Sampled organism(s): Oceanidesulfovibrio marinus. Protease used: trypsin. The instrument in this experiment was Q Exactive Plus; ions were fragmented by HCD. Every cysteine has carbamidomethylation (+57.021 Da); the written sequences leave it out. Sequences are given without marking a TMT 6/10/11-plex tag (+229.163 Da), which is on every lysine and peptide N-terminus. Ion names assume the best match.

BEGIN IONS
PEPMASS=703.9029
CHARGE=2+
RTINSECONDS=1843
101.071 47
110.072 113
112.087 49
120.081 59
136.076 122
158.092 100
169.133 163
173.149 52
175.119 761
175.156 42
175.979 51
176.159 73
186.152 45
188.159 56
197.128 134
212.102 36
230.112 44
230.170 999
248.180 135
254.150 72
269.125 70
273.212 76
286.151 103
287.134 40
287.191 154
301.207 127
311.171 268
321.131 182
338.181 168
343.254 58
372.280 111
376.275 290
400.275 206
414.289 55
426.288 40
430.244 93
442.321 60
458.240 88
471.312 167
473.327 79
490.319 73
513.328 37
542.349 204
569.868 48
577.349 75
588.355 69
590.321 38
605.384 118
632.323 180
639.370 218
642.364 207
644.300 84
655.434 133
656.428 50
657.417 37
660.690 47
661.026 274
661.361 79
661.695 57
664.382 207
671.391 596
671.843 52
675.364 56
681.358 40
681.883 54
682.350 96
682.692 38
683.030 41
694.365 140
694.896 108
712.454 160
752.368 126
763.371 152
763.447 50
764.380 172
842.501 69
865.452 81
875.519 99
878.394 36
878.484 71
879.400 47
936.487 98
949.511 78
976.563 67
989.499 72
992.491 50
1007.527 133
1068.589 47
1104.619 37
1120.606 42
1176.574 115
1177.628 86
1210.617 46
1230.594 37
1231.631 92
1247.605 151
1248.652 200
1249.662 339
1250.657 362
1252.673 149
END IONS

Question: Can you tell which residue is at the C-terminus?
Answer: Arginine, R.

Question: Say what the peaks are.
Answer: 101.071 [imm(Q)], 112.087 [imm(R-NH3)], 136.076 [imm(Y)], 158.092 [y(1)-NH3], 175.119 [y(1)], 230.170 [tag ion], 286.151 [y(2)-NH3], 287.191 [b(1)], 372.280 [a(2)], 400.275 [b(2)], 471.312 [b(3)], 542.349 [b(4)], 655.434 [b(5)], 694.896 [parent-H2O²⁺], 712.454 [b(6)], 752.368 [y(6)], 865.452 [y(7)], 875.519 [b(7)], 936.487 [y(8)], 976.563 [b(8)], 1007.527 [y(9)], 1104.619 [b(9)], 1120.606 [y(10)]

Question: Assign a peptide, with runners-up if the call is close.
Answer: GLAALGYTQQR
Confidence in the match: very high, 99%
Runners-up: -

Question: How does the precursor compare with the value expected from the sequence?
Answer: The m/z should be 703.9013 in theory, so the error is +2.3 ppm.

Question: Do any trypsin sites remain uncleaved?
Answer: None.

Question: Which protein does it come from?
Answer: ATP-dependent zinc metalloprotease FtsH (ftsH, A0A6P1ZDY7), residues 463 to 473.